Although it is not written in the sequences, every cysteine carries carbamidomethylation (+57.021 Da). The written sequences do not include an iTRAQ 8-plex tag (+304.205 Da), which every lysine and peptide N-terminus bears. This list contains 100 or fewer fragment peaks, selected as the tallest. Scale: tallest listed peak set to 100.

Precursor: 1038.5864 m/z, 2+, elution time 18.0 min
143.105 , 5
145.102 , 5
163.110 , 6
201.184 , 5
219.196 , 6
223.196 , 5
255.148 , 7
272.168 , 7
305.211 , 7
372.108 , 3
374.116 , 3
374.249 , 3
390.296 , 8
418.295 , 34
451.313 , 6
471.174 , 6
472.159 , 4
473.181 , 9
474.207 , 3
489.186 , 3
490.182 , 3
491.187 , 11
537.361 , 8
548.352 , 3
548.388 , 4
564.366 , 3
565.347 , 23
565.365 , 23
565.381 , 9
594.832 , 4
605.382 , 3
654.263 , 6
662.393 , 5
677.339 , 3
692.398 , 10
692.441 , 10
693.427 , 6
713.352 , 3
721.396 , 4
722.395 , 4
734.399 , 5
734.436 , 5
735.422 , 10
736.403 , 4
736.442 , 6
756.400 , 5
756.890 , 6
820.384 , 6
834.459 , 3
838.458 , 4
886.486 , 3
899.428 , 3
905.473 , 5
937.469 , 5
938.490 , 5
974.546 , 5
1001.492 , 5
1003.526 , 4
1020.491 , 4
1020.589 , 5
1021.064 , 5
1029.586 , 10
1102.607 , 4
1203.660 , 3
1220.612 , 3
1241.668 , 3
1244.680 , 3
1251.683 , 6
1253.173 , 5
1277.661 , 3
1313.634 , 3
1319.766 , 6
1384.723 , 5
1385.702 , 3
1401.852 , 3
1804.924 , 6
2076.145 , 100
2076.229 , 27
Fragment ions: y1 (451.313); y3 (605.382); y8 (1102.607); y9 (1203.660); y12²⁺ (756.400); b1 (418.295); b2 (565.365); b6 (974.546); b10 (1384.723); y6-H2O (886.486); b9-H2O (1251.683); a1 (390.296); a2 (537.361); precursor-H2O²⁺ (1029.586); precursor (2076.145); tag ion (305.211)
Assignment: IFPPNTPTPN[Deamidated]SGPK
How sure: probable, 90%
Modified residues: deamidation on N10
Molecular formula: C81[13C]14H150N22[15N]2O27
Calculated monoisotopic mass: 2075.1513 Da
Precursor mass error: +3.4 ppm
Explained intensity: 40%
Backbone bonds with an ion: 7 of 13
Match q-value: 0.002
Species: Arachis hypogaea
Observed mass: 2075.158 Da

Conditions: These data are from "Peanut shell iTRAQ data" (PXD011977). The sample was obtained from Arachis hypogaea. The sample: run type: fraction series; material: shell; extract: high-pH reversed-phase peptide fraction; itraq channels: mixed treatment conditions. Proteolytic enzyme: trypsin. Instrument of acquisition: TripleTOF 5600.